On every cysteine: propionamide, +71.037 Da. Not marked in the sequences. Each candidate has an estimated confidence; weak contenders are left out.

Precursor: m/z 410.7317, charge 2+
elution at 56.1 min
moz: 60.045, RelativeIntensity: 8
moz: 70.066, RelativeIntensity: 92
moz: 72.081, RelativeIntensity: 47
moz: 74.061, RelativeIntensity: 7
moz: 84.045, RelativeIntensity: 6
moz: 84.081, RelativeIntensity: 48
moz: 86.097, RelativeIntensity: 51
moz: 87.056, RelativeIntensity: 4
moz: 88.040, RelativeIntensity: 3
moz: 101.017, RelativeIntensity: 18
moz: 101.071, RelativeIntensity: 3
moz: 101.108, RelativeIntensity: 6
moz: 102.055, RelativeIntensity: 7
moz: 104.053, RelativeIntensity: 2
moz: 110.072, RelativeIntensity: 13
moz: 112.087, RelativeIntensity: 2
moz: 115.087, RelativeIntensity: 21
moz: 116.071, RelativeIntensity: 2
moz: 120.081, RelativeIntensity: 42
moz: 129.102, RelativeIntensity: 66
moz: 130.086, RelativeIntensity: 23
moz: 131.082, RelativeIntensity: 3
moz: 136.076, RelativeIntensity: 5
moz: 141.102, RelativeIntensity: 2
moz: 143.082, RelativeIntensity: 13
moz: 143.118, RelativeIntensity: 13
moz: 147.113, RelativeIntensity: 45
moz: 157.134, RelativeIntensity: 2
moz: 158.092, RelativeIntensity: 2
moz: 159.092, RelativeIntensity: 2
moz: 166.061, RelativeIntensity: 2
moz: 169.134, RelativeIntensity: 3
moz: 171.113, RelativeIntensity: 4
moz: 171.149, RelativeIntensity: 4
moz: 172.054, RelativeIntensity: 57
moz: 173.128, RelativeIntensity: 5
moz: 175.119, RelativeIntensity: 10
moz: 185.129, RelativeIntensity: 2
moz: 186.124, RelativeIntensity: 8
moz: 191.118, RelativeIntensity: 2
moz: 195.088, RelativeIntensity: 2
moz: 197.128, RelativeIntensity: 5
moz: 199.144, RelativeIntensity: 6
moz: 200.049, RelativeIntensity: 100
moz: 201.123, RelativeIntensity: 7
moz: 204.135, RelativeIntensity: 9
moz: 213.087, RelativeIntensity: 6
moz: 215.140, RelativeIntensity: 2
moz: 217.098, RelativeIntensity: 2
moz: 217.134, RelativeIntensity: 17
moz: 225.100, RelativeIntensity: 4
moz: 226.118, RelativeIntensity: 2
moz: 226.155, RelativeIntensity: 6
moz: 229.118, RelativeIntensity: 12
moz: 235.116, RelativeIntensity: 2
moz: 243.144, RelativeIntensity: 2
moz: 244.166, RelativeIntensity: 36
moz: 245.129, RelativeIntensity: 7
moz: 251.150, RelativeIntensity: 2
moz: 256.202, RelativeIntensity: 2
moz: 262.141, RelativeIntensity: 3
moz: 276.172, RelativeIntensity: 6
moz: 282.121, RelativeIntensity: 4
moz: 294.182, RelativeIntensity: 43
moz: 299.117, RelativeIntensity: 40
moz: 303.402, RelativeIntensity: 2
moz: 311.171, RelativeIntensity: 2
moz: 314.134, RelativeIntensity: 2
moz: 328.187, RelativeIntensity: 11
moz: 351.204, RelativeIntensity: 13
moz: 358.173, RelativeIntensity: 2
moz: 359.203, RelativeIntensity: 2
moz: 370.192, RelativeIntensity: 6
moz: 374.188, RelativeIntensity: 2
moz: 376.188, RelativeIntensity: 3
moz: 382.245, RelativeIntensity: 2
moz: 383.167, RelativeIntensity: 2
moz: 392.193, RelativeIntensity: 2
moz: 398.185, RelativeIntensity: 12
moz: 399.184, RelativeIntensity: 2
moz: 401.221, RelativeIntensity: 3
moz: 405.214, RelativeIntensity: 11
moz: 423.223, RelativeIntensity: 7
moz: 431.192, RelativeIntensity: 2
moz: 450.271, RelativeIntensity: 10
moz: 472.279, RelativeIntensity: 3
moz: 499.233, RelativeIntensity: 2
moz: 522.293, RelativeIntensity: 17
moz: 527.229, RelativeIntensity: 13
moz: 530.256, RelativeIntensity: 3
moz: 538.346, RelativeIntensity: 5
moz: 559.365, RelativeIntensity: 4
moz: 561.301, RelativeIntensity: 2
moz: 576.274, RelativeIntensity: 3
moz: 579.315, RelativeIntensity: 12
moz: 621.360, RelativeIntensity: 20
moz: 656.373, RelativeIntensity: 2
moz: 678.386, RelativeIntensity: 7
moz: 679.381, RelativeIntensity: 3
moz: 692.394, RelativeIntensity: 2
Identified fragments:
m/z 72.08: V immonium
m/z 84.05: E-H2O immonium
m/z 84.08: K-NH3 immonium
m/z 101.11: K immonium
m/z 102.06: E immonium
m/z 115.09: a2+
m/z 120.08: F immonium
m/z 129.10: y1-H2O+
m/z 130.09: y1-NH3+
m/z 143.08: b2+
m/z 147.11: y1+
m/z 186.12: y2-H2O+
m/z 204.14: y2+
m/z 328.19: int(VEV)
m/z 351.20: y3+
m/z 376.19: int(EVF)
m/z 450.27: y4+
m/z 561.30: y5-H2O+
m/z 579.32: y5+
m/z 678.39: y6+
ID: AAVEVFGK - confident
PTMs: none
Formula: C38H61N9O11
Monoisotopic mass: 819.4491 Da
Error: -0.3 ppm
Intensity explained: 34%
Backbone bonds with an ion: 6 of 7
Residues whose order the peaks leave open: none

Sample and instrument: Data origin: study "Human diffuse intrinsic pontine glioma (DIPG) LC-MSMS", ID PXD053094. Biological source: Homo sapiens. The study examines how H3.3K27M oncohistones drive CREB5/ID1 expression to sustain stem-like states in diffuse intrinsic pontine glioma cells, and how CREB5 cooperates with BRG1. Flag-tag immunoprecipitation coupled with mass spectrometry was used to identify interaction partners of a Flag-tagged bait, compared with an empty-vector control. Conditions of this sample: material: anti-Flag immunoprecipitate from whole-cell lysate; extract: Flag affinity pull-down, SDS-PAGE gel bands. Enzyme: trypsin. Spectra from Q Exactive HF, fragmentation method HCD.